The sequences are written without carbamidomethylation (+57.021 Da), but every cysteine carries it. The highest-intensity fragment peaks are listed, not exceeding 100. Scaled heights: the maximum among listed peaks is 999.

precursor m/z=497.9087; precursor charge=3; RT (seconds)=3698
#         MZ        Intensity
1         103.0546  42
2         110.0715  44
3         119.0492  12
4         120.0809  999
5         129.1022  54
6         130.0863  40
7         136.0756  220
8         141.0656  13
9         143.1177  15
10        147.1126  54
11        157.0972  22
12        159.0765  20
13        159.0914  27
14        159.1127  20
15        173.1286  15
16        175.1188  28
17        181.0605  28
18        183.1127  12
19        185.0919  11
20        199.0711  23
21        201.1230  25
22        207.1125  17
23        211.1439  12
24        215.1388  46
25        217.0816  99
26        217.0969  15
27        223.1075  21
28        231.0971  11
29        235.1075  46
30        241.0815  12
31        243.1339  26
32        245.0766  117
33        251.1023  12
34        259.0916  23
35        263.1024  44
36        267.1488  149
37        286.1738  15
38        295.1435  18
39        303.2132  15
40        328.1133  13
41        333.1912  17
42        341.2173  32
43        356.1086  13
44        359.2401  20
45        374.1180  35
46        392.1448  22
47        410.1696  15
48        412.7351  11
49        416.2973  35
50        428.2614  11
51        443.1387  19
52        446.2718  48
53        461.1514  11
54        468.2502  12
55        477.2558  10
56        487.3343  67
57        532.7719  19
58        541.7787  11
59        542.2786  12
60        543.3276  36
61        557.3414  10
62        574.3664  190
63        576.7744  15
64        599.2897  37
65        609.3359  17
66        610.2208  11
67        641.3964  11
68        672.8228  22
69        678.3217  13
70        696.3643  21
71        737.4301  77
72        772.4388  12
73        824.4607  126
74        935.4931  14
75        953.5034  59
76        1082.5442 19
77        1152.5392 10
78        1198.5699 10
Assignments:
y1: 147.11
y2: 303.21
y3: 416.30
y4: 487.33
y5: 574.37
y6: 737.43
y7: 824.46
y7^2: 412.74
y8: 953.50
y8^2: 477.26
y9: 1082.54
y9^2: 541.78
y10^2: 599.29
y11^2: 672.82
b2: 295.14
b3: 410.17
y1-H2O: 129.10
y1-NH3: 130.09
y5-NH3: 557.34
y8-H2O: 935.49
y8-H2O^2: 468.25
y9-H2O^2: 532.77
a2: 267.15
internal SA-H2O: 141.07
internal SA: 159.08
internal ES-H2O: 199.07
internal ES: 217.08
internal SY-CO: 223.11
internal EE-CO: 231.10
internal FD-CO: 235.11
internal EE-H2O: 241.08
internal DE: 245.08
internal SY: 251.10
internal EE: 259.09
internal FD: 263.10
internal DEE-H2O: 356.11
internal DEE: 374.12
internal FDE: 392.14
internal SALR: 428.26
internal DEES: 461.15
F immonium: 120.08
Y immonium: 136.08
y9^2 13C: 542.28
First choice: FFDEESYSALRK, 0.99
Chemical formula: C68H98N16O22 | Monoisotopic mass: 1490.7042 Da | Precursor mass error: +0.1 ppm | Intensity explained: 79% | Bond coverage: 11 of 11 | From protein: Translocon-associated protein subunit delta (A0A8C4I5K4) | Observed mass: 1490.704 Da | Residues whose order the peaks leave open: none

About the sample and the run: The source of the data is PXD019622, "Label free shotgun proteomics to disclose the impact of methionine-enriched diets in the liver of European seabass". The sample was taken from Dicentrarchus labrax. The sample: material: liver; time: 85 days of feeding. Digested with trypsin. Spectra from Q Exactive.